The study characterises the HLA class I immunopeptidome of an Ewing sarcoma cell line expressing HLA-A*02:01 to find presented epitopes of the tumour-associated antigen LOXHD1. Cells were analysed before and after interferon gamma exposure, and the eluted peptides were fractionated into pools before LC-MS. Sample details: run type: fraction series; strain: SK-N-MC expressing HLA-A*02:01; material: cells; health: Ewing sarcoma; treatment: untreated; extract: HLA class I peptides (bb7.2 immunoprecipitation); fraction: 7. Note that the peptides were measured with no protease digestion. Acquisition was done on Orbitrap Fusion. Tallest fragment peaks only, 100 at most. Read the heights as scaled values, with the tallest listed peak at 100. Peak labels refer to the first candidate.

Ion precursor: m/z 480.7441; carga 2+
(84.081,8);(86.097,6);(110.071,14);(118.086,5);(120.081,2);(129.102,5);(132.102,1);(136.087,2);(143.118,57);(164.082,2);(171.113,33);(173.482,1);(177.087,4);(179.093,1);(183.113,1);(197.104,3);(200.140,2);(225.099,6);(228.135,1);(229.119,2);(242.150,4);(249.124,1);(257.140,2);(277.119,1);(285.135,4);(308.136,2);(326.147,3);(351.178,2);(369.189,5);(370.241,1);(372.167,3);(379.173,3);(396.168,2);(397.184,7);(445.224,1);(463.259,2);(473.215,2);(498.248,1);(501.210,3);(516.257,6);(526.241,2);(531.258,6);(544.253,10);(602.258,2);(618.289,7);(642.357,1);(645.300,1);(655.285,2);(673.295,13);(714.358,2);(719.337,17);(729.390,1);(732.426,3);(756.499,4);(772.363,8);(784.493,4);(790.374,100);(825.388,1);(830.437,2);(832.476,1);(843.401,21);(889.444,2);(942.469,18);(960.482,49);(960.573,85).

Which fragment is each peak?
* 118.086 = y1
* 531.258 = y4
* 618.289 = y5
* 719.337 = y6
* 790.374 = y7
* 889.444 = y8
* 445.224 = y8++
* 171.113 = b2
* 242.150 = b3
* 714.358 = b7
* 843.401 = b8
* 229.119 = y2-H2O
* 772.363 = y7-H2O
* 825.388 = b8-H2O
* 143.118 = a2
* 960.482 = prec
* 197.104 = internal-SH-CO
* 225.099 = internal-SH
* 249.124 = internal-FE-CO
* 257.140 = internal-HF-CO
* 277.119 = internal-FE
* 285.135 = internal-HF
* 308.136 = internal-TSH-H2O
* 326.147 = internal-TSH
* 372.167 = internal-SHF
* 397.184 = internal-ATSH
* 473.215 = internal-TSHF
* 501.210 = internal-SHFE
* 110.071 = imm H
* 120.081 = imm F

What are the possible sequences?
AVATSHFEV - very high, 99%